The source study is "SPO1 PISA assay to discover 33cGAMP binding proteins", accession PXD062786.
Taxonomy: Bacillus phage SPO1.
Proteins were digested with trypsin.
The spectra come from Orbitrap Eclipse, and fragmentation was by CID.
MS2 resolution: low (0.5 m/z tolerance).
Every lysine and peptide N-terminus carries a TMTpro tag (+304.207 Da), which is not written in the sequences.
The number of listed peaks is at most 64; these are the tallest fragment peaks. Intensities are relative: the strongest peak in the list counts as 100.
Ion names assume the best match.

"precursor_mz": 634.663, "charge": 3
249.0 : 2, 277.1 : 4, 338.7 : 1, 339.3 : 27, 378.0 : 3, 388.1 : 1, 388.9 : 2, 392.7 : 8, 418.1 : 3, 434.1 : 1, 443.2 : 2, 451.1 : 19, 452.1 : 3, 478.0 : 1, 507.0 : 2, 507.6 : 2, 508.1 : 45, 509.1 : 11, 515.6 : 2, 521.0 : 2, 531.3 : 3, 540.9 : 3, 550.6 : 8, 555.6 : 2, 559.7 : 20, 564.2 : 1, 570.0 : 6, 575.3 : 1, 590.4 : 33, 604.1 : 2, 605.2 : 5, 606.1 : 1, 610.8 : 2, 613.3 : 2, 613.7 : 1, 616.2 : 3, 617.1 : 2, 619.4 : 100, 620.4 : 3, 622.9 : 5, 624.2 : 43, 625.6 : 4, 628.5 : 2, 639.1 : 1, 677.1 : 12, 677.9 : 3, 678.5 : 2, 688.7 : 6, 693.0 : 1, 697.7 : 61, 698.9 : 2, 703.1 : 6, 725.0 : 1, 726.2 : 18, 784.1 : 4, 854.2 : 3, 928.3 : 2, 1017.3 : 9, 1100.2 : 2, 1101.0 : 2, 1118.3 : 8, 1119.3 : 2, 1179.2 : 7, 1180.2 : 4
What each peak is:
m/z 392.7: y4++
m/z 451.1: y1
m/z 452.1: y1 iso1
m/z 508.1: y2
m/z 550.6: b7-H2O++
m/z 559.7: b7++
m/z 624.2: b8-H2O++
m/z 688.7: b9-H2O++
m/z 697.7: b9++
m/z 854.2: b5
m/z 1017.3: b6
m/z 1118.3: b7
m/z 1119.3: b7 iso1
Rank 1: EGSFEYTFEGK [very strong, 99%]
Formula: C75[13C]14H130N14[15N]4O27; Theoretical neutral mass: 1900.9704 Da; Share of listed intensity explained: 43%; Bond coverage: 5 of 10; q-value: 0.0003; Precursor neutral mass: 1900.967 Da; Order not fixed by the main ion series: E1-E5, F8-E9